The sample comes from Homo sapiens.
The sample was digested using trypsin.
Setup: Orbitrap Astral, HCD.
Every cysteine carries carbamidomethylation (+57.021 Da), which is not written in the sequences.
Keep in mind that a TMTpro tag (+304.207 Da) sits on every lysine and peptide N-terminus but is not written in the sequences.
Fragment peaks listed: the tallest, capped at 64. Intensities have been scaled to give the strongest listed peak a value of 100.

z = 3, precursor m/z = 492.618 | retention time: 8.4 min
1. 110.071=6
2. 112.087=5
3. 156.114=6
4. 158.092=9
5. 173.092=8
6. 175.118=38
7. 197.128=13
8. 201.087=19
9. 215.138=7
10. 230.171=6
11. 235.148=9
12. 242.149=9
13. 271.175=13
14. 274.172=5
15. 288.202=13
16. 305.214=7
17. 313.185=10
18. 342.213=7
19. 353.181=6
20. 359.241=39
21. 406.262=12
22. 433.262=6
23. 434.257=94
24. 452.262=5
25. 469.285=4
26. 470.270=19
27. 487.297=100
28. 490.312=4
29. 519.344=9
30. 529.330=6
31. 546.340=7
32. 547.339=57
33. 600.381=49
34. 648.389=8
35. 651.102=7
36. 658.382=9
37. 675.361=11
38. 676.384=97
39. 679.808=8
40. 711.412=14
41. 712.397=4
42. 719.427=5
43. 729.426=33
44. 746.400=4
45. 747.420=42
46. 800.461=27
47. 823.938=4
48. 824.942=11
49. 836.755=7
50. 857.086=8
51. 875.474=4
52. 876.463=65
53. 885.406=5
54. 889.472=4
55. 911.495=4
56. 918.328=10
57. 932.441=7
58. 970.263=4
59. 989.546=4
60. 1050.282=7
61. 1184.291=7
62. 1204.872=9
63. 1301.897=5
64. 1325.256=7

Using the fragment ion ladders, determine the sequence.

The precursor, m/z 492.618 with charge state 3+, has neutral mass 1474.832 Da.

Beginning at water plus a proton (19.018), read the y ions from the C-terminus:
y1 175.118: +156.100 = R
y2 288.202: +113.084 = L/I
y3 359.241: +71.039 = A
y4 487.297: +128.056 = Q
y5 600.381: +113.084 = L/I
y6 729.426: +129.045 = E
y7 800.461: +71.035 = A
Remainder from the last y ion to MH+: 675.38 = a gap (residues unknown)

Stepping through the b ions from the N-terminus, beginning from a proton (1.007):
b1 434.257: +433.250 = E with the terminal +304.21
b2 547.339: +113.082 = L/I
b3 676.384: +129.045 = E
b4 747.420: +71.036 = A
b5 876.463: +129.043 = E
b6 989.546: +113.083 = L/I

The matching sequence is EIEAEIQALR, which has a calculated mass of 1474.832 Da. The steps do not tell L from I, so the letters chosen there are not shown by the ladders.

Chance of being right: 99%
Peak assignments: y1+ = 175.118, y2+ = 288.202, y3+ = 359.241, y4+ = 487.297, y5+ = 600.381, y6+ = 729.426, y7+ = 800.461, b1+ = 434.257, b2+ = 547.339, b3+ = 676.384, b4+ = 747.420, b5+ = 876.463, b6+ = 989.546, y1-NH3+ = 158.092, y2-NH3+ = 271.175, y3-NH3+ = 342.213, y4-H2O+ = 469.285, y4-NH3+ = 470.270, y6-H2O+ = 711.412, y6-NH3+ = 712.397, y8-H2O+ = 911.495, b2-H2O+ = 529.330, a1+ = 406.262, a2+ = 519.344, a3+ = 648.389, a4+ = 719.427, internal-EA-CO = 173.092, internal-EA = 201.087, internal-IQ = 242.149, internal-IQA = 313.185, Imm-R-NH3 = 112.087, tag ion = 305.214